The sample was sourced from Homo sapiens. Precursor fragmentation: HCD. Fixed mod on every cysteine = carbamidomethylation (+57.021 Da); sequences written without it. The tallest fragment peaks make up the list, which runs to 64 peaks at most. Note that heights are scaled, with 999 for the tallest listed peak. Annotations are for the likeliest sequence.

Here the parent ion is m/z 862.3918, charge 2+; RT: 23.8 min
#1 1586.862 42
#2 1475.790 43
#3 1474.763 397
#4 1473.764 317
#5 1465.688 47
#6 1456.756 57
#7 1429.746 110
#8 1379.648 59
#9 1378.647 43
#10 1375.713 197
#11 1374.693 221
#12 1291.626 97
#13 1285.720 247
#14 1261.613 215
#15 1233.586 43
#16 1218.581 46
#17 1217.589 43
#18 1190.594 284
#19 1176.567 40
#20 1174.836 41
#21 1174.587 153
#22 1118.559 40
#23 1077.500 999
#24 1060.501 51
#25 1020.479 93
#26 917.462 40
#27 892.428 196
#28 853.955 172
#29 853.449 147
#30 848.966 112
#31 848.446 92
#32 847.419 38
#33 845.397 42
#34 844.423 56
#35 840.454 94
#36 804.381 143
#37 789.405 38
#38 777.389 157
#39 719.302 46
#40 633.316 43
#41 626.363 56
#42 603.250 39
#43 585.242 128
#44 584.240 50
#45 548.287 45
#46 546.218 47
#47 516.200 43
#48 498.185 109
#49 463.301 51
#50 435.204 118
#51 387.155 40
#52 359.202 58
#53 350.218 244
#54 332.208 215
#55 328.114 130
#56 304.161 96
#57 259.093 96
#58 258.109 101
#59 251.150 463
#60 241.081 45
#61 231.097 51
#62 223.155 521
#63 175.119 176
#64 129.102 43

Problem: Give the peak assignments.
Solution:
m/z 175.12: y1
m/z 231.10: a2
m/z 241.08: b2-H2O
m/z 259.09: b2
m/z 304.16: y2
m/z 328.11: b3-H2O
m/z 435.20: y3
m/z 516.20: b5-H2O
m/z 548.29: y4
m/z 777.39: y6
m/z 892.43: y7
m/z 1020.48: y8
m/z 1077.50: y9
m/z 1190.59: y10
m/z 1291.63: y11
m/z 1378.65: y12
m/z 1379.65: y12 isotope
m/z 1465.69: y13

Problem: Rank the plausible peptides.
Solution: EESSTIGQDQTLMER
Estimated confidence: 0.99
Other candidates: nothing close

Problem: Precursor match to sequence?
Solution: With a calculated m/z of 862.3938, the error comes to -2.3 ppm.

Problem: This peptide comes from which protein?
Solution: SRSF protein kinase 1 (SRPK1, Q96SB4), residues 331 to 345.